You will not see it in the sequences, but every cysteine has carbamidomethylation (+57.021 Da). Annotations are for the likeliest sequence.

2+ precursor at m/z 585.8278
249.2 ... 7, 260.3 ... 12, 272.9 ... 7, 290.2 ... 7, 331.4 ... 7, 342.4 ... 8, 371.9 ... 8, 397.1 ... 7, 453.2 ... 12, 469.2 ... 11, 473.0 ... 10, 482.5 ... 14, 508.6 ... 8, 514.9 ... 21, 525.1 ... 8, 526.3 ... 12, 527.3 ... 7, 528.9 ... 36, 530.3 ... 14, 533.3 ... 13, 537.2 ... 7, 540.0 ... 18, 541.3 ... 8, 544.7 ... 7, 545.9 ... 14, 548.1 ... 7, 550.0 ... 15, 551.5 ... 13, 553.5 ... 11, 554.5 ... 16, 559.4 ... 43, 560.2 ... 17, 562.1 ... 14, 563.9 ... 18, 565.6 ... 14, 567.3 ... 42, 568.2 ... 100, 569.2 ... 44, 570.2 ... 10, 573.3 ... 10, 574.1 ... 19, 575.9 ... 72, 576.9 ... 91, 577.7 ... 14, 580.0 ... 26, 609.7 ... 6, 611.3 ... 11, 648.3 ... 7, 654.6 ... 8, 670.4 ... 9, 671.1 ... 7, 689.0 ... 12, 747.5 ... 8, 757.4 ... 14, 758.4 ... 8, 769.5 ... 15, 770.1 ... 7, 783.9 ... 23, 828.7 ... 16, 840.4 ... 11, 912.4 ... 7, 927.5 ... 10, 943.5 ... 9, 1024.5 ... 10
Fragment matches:
y2 260.3
y3 331.4
y5 530.3
y7 757.4
y8 828.7
y10++ 514.9
b8 769.5
b9 840.4
b11 1024.5
y11-H2O++ 541.3
precursor-H2O++ 576.9
y7 isotope 758.4
ID: AAAEANLQAAIK
Assignment confidence: secure, 99%
Mods: none | Formula: C50H87N15O17 | Precursor mass error: +0.5 ppm | Bonds covered: 8 of 11 | Protein: Alanine--tRNA ligase (KP509_17G026800, A0A8T2SWV6) | Position in protein: 824-835 | Taxon: Ceratopteris richardii | Order not fixed by the main ion series: A3-E4, N6-L7

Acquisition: In terms of species, the sample is from Ceratopteris richardii. Proteins were subjected to digestion with trypsin. Instrument: Orbitrap Fusion. Fragment tolerance: 0.5 m/z.